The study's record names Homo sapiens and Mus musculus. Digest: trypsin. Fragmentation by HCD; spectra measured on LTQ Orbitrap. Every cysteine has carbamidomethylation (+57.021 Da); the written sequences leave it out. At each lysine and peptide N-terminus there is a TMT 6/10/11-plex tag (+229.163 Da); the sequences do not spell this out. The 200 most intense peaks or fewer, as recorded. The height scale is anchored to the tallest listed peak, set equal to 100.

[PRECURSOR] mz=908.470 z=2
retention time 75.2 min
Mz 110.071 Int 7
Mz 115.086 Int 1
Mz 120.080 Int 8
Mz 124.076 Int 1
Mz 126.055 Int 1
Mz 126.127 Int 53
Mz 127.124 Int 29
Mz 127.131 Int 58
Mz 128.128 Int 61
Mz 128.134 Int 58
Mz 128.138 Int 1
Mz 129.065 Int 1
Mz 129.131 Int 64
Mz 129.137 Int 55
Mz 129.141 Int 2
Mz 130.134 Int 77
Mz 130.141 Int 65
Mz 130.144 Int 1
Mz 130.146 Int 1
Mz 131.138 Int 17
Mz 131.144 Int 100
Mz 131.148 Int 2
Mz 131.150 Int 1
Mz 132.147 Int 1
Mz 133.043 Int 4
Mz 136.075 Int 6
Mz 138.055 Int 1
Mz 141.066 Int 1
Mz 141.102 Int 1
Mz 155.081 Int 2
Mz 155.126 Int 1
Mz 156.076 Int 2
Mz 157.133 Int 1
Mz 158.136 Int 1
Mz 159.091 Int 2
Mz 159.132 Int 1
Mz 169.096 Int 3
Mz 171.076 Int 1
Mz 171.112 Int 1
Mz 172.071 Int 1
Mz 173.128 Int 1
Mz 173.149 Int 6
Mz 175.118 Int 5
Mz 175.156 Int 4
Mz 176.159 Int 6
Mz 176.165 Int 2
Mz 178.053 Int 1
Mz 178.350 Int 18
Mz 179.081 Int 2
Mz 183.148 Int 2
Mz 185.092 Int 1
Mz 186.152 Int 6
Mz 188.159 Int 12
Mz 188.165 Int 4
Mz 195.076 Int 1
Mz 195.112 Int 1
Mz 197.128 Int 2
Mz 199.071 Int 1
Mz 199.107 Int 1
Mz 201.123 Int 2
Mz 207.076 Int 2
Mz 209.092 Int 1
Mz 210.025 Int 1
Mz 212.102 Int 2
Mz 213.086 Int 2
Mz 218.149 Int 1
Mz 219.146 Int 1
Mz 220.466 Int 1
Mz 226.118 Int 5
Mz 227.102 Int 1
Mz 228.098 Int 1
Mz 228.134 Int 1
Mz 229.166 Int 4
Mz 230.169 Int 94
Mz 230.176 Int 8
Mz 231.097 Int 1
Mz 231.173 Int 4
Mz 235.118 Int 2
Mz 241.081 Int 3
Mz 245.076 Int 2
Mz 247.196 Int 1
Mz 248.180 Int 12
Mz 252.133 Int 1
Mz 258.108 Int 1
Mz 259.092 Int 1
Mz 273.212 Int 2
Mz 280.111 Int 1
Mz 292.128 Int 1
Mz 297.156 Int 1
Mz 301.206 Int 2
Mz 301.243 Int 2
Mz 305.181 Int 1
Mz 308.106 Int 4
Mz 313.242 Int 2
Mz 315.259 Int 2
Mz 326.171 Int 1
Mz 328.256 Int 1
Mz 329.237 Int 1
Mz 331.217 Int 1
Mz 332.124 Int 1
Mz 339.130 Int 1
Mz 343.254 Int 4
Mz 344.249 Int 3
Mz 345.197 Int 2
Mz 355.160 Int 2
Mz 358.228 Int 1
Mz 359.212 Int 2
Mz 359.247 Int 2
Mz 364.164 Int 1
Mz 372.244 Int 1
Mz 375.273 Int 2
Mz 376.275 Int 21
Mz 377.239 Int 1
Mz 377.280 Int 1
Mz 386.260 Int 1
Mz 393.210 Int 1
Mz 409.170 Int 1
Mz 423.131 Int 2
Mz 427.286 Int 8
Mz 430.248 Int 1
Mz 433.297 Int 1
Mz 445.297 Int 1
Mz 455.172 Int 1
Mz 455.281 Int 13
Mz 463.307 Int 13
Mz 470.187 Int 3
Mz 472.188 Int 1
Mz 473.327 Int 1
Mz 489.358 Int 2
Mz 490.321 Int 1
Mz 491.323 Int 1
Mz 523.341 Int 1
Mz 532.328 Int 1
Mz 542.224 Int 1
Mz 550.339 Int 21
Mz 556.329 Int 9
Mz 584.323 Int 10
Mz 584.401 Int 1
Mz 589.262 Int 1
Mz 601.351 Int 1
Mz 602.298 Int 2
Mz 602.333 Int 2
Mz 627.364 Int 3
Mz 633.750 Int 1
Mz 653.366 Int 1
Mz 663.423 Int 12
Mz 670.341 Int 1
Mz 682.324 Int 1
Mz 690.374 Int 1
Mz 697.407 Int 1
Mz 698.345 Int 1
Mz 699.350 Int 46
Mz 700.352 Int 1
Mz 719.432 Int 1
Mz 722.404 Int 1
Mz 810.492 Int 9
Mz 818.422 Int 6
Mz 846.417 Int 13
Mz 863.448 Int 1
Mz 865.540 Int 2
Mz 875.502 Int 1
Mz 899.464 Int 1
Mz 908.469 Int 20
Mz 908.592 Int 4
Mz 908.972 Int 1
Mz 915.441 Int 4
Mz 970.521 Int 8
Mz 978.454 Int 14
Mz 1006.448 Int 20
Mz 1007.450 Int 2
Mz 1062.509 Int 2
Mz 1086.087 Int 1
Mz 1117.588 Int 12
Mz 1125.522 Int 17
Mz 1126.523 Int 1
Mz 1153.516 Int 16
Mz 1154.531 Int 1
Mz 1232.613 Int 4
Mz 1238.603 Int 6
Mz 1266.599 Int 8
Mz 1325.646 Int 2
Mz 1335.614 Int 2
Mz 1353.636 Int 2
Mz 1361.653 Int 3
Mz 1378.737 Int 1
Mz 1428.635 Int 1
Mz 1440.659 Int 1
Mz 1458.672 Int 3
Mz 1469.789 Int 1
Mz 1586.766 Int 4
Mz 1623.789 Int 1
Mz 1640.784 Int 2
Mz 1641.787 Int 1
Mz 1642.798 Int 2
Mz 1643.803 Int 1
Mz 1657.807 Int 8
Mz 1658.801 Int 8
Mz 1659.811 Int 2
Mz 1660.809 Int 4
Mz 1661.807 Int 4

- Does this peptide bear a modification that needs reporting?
  No modifications to list.

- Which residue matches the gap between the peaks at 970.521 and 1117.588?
  Observed difference: 147.067. Matching residue: phenylalanine (F). Residue mass: 147.068.

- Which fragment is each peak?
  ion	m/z
y1 +K	376.275
y2 +S	463.307
y3 +S	550.339
y4 +L	663.423
y5 +F	810.492
y6 +C	970.521
y7 +F	1117.588
y8 +D	1232.613
y9 +E	1361.653
b2 +PQ	455.281
b3 +E	584.323
b4 +D	699.350
b5 +F	846.417
b6 +C	1006.448
b7 +F	1153.516
b8 +L	1266.599
b9 +S	1353.636
b10 +S	1440.659
y1-NH3	359.247
y2-H2O	445.297
y3-H2O	532.328
b4-NH3	682.324
b9-H2O	1335.614
a2	427.286
a3	556.329
a5	818.422
a6	978.454
a7	1125.522
a8	1238.603
a9	1325.646
p-H2O 2+	899.464
p 2+	908.469
internal LS-CO	173.128
internal LS	201.123
internal ED	245.076
internal QE	258.108
internal FC-CO	280.111
internal FC	308.106
internal DFC	423.131
internal FCF	455.172
imm. F	120.080
imm. C(cam)	133.043
cleaved tag	230.169
reporter	126.127
reporter	127.124
reporter	127.131
reporter	128.128
reporter	128.134
reporter	128.138
reporter	129.131
reporter	129.137
reporter	129.141
reporter	130.134
reporter	130.141
reporter	130.144
reporter	130.146
reporter	131.138
reporter	131.144
reporter	131.148
reporter	131.150
reporter isotope	132.147
cleaved tag isotope	231.173
y1 isotope	377.280
b4 isotope	700.352
p 2+ isotope	908.972
b6 isotope	1007.450
a7 isotope	1126.523

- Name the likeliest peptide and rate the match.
  * PQEDFCFLSSK [confident]

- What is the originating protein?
  Zinc finger CCCH-type antiviral protein 1 (ZC3HAV1, Q7Z2W4, Homo sapiens), residues 716 to 726.

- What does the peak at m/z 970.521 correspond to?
  m/z 970.521 is labelled y6, which refers to the last 6 residues (CFLSSK), charge 1+.

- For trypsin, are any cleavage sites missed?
  No site was missed.